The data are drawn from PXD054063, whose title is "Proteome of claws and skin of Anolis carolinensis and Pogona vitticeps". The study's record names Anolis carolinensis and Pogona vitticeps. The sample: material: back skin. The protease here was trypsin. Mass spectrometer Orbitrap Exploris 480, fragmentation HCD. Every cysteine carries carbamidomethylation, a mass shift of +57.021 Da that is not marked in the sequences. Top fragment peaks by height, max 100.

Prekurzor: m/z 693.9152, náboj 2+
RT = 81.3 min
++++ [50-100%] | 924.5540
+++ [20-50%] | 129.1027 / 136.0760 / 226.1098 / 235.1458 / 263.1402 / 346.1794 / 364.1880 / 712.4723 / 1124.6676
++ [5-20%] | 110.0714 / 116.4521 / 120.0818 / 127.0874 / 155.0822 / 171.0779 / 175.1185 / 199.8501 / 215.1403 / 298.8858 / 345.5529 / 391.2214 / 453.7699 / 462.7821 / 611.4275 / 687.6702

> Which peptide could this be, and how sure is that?
YVTVPDTPIIIR [0.90]

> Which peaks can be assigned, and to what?
Imm-Y	136.08
y1	175.12
a2	235.15
b2	263.14
b3-H2O	346.18
b3	364.19
y8-H2O(2+)	453.77
y8(2+)	462.78
y5	611.43
y6	712.47
y8	924.55
y10	1124.67

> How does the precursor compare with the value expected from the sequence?
Theory gives m/z 693.9032; the error is then +17.3 ppm.

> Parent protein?
Nebulin isoform X1 (NEB, A0ABM5F1Q5, Pogona vitticeps), residues 5725 to 5736.